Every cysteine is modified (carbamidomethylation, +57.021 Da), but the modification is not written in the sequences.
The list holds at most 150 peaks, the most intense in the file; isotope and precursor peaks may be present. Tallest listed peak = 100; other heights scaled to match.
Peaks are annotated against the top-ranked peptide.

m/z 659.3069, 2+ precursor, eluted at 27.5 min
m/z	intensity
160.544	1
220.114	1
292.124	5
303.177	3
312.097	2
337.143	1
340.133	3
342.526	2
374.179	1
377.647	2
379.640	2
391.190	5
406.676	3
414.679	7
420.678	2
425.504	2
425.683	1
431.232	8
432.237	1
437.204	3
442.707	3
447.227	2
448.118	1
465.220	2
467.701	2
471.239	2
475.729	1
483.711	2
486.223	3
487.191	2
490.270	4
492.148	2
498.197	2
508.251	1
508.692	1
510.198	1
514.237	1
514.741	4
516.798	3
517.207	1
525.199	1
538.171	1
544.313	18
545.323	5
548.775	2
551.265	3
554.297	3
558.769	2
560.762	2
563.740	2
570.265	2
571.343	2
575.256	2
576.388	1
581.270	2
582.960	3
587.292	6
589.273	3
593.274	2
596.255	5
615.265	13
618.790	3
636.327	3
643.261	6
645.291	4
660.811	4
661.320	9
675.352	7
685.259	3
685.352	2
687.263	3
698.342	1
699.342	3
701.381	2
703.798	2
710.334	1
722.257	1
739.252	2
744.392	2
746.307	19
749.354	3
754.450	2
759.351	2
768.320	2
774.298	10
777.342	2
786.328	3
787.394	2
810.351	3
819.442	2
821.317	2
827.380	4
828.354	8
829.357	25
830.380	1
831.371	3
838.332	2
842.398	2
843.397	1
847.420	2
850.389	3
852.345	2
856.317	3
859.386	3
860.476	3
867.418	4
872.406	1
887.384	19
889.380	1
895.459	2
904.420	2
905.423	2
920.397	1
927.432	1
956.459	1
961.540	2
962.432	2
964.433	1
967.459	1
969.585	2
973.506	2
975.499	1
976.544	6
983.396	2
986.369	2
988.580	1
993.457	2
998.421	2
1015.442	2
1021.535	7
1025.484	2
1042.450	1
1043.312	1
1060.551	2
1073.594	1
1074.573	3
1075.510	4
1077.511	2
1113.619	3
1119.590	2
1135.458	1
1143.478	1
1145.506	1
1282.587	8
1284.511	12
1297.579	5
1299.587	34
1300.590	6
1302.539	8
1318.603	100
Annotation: y2 +QR = 303.177, y3 +Q = 431.232, y4 +L = 544.313, y5 +M = 675.352, y6 +E(+23.96) = 828.354, y6^2 = 414.679, y7 +V = 927.432, b2 +YQ = 292.124, b3 +V = 391.190, b4 +V = 490.270, b5 +E(+23.96) = 643.261, b6 +M = 774.298, b7 +L = 887.384, b8 +Q = 1015.442, b9 +Q = 1143.478, y6-18 = 810.351, b8-17 = 998.421, a5 = 615.265, a6 = 746.307, a7 = 859.386, y3 13C = 432.237
Leading candidate: YQVVEMLQQR with an aluminium ion in place of three protons (+23.958 Da); the site is not settled
Chance of being right: 90%
Precursor neutral mass: 1316.599 Da

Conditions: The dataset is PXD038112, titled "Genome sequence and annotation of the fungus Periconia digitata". The sample comes from Periconia digitata. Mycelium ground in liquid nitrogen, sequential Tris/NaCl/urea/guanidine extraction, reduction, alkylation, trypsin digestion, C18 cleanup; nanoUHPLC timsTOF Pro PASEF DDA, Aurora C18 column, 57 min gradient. Protease for the digest: trypsin. Spectra from timsTOF Pro.